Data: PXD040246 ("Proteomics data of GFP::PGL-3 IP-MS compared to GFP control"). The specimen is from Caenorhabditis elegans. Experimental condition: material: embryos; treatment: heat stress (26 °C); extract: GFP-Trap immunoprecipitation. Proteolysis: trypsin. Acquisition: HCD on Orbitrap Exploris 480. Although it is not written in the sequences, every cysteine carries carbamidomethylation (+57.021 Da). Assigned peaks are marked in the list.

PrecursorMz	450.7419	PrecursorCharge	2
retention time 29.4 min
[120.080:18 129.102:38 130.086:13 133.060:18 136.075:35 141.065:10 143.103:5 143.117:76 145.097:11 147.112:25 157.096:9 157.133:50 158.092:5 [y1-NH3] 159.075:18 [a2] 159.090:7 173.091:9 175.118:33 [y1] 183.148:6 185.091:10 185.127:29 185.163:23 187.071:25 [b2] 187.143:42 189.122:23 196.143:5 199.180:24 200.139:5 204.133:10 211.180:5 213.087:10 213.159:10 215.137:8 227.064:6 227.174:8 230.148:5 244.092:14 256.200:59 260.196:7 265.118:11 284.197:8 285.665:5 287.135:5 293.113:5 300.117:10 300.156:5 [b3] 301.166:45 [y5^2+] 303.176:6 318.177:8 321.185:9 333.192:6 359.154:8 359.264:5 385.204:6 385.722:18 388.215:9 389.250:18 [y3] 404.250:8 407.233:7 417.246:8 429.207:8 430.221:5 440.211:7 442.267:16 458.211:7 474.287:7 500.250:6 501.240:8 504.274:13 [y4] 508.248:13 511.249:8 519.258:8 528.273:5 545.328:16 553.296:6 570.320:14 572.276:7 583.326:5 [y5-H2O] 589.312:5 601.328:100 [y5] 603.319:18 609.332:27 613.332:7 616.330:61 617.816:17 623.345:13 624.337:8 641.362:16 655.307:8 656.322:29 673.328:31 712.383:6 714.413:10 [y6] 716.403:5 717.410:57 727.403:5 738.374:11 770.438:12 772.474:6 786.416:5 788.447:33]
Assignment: GEIPDLTR
Estimated confidence: 95%
Elemental formula: C38H65N11O14
Calculated mass: 899.4712 Da
Mass error: -2.2 ppm
Backbone bonds with an ion: 5 of 7
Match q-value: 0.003
Precursor neutral mass: 899.469 Da